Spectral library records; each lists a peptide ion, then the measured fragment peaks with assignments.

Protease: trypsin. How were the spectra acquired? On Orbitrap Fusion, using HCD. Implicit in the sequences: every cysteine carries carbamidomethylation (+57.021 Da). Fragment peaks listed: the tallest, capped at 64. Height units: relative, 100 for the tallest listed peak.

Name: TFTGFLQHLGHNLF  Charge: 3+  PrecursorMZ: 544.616
136.076, 17; 143.118, 10; 144.081, 7; 147.113, 8; 157.133, 9
159.092, 7; 159.113, 3; 166.086, 10 (y1+); 169.133, 6; 171.113, 4
173.128, 18; 173.463, 18; 175.119, 10; 176.107, 6; 177.102, 13
185.128, 5; 188.071, 5; 197.129, 5; 199.180, 5; 200.139, 8
201.123, 14; 205.097, 7; 215.139, 4; 221.129, 100 (a2+); 228.135, 5
229.118, 5; 233.165, 4; 242.150, 4; 246.156, 12; 249.123, 19 (b2+)
258.145, 3; 272.176, 4; 279.171, 3 (y2+); 300.171, 7; 306.145, 10 (FTG internal)
360.199, 4; 361.184, 6; 416.263, 9; 422.216, 5 (LGHN internal); 482.262, 4
496.261, 7; 502.758, 5; 503.259, 5; 529.347, 4; 531.279, 4 (y9-NH3++)
553.282, 23; 587.298, 4 (y5+); 595.827, 5; 609.823, 7; 614.328, 4
621.336, 5; 632.337, 24; 636.349, 5; 641.839, 5 (y11++); 668.338, 4 (b12-H2O++)
683.855, 4 (y12-NH3++); 684.351, 6 (y12-NH3++ M+1); 692.364, 10 (y12++); 700.380, 3 (y6+); 745.422, 4
832.470, 6; 837.438, 7 (y7+); 948.472, 4 (y8-NH3+); 962.557, 5
Chance of being right: 0.99

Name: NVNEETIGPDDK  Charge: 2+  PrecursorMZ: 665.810
126.055, 8; 127.087, 9; 129.102, 22 (y1-H2O+); 130.086, 8 (y1-NH3+); 136.076, 21
138.055, 14; 141.102, 13; 147.113, 15 (y1+); 169.097, 17; 173.092, 5
173.461, 16; 175.119, 12; 186.076, 5; 186.124, 100 (a2+); 187.086, 5
197.092, 5 (b2-NH3+); 201.123, 10; 204.087, 14; 213.087, 5 (PD internal); 214.119, 24 (b2+)
215.139, 13 (TI internal); 216.098, 5 (NE-CO internal); 226.119, 7; 229.118, 5; 230.114, 8
230.129, 5; 234.098, 6; 240.134, 6; 244.093, 11 (NE internal); 252.109, 11
262.140, 15 (y2+); 289.162, 15; 328.161, 4 (b3+); 338.182, 9; 359.029, 8
361.173, 8; 372.224, 10; 385.136, 8 (GPDD internal); 389.168, 5; 456.173, 6
474.220, 16 (y4+); 513.230, 12 (y5-H2O+); 531.241, 62 (y5+); 539.809, 5; 644.325, 19 (y6+)
726.378, 11; 733.339, 7; 745.371, 17 (y7+); 775.375, 5; 828.467, 14
846.456, 5; 856.402, 7 (y8-H2O+); 874.416, 15 (y8+); 889.428, 11; 890.420, 6
941.550, 15; 961.433, 5; 983.466, 25; 1003.458, 11 (y9+); 1076.459, 5
1078.607, 11; 1100.474, 8 (y10-NH3+); 1117.498, 47 (y10+); 1226.550, 7
Chance of being right: 0.99

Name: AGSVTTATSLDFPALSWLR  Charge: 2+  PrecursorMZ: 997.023
159.092, 5 (imm. W); 171.113, 4; 173.459, 8; 173.468, 16; 175.119, 5 (y1+)
183.149, 4; 185.092, 4; 201.123, 3; 211.144, 6; 214.119, 9
227.175, 5; 242.149, 5; 249.160, 7; 254.150, 4; 256.145, 12
258.109, 3; 263.123, 4; 263.139, 100; 277.155, 8; 282.183, 3
284.139, 13; 297.155, 4 (b4-H2O+); 325.187, 6; 341.218, 4; 353.182, 4
364.187, 16; 367.235, 3; 368.193, 8; 390.240, 6; 396.228, 3
426.200, 3; 525.343, 7; 568.274, 7; 586.285, 4; 601.337, 4
619.346, 4; 625.297, 4; 714.418, 4; 821.418, 4; 839.429, 7
842.488, 11 (y7+); 874.451, 6; 892.458, 5; 984.574, 7; 989.560, 11 (y8+)
1101.561, 5; 1104.584, 8 (y9+); 1171.597, 3; 1194.714, 5; 1195.718, 5
1217.668, 5 (y10+); 1304.705, 9 (y11+); 1351.691, 25; 1378.797, 18; 1379.799, 22
1405.751, 11 (y12+); 1464.762, 4; 1465.772, 4; 1476.786, 7 (y13+); 1564.852, 4
1577.837, 4 (y14+); 1578.844, 5 (y14+ M+1); 1661.941, 4; 1678.892, 5 (y15+)
Chance of being right: 0.99

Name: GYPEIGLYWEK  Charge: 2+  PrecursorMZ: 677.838
120.081, 100; 126.092, 12; 129.103, 34 (y1-H2O+); 130.087, 19 (y1-NH3+); 132.081, 13
136.076, 81 (imm. Y); 143.118, 12; 147.113, 32 (y1+); 155.082, 10; 157.134, 13
159.092, 28 (imm. W); 169.134, 17; 171.113, 9; 173.129, 15; 173.462, 17
175.119, 25; 183.113, 10; 184.108, 14; 185.092, 16; 185.165, 20
193.097, 47 (a2+); 197.129, 17; 199.108, 40; 201.124, 15; 212.103, 17
213.087, 9; 215.139, 12; 226.119, 16; 227.103, 69; 228.135, 14
230.114, 15; 233.165, 41; 242.150, 10; 244.166, 9; 249.160, 11
258.109, 10; 258.145, 11 (y2-H2O+); 261.159, 14; 286.141, 11; 296.197, 11
340.188, 13 (PEI internal); 389.147, 22; 462.236, 18 (y3+); 474.304, 10; 564.326, 27
567.796, 32 (y9++); 589.331, 10; 625.299, 15 (y4+); 679.513, 38; 702.416, 17
721.399, 10; 738.365, 16; 772.398, 14; 795.405, 42 (y6+); 844.436, 10
853.385, 20; 902.531, 20; 908.488, 51 (y7+); 966.478, 18; 1030.589, 15
1037.531, 21 (y8+); 1054.588, 12; 1127.642, 63; 1134.585, 22 (y9+)
Chance of being right: 0.99

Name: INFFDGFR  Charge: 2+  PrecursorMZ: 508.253
110.072, 3; 120.081, 46 (imm. F); 126.091, 11; 129.102, 8; 130.086, 3
136.076, 16; 141.102, 6; 143.118, 6; 147.113, 7; 155.118, 2
157.134, 3; 158.093, 4 (y1-NH3+); 159.092, 7; 171.113, 3; 173.129, 4
173.465, 9; 175.119, 18 (y1+); 183.113, 24; 185.165, 5; 187.144, 10
191.118, 4; 197.129, 3; 199.181, 2; 200.139, 13 (a2+); 201.123, 8
211.108, 20 (b2-NH3+); 213.160, 3; 215.139, 4; 217.097, 2; 228.134, 58 (b2+)
229.118, 4; 234.124, 11 (NF-CO internal); 260.197, 3; 262.119, 5 (NF internal); 267.149, 6
322.187, 3 (y2+); 330.181, 12; 334.140, 4; 360.199, 3; 362.183, 3 (y3-NH3+)
364.166, 3; 375.203, 8 (b3+); 379.209, 66 (y3+); 434.685, 4; 460.252, 4
477.210, 4 (y4-NH3+); 477.250, 13; 494.236, 48 (y4+); 545.330, 6; 573.335, 3
582.288, 4; 600.299, 3; 624.279, 3 (y5-NH3+); 634.393, 3; 641.304, 58 (y5+)
644.400, 2; 674.383, 4; 788.372, 100 (y6+); 801.445, 5; 829.475, 4
848.411, 3; 885.388, 22 (y7-NH3+); 902.414, 63 (y7+); 913.384, 3
Chance of being right: 0.99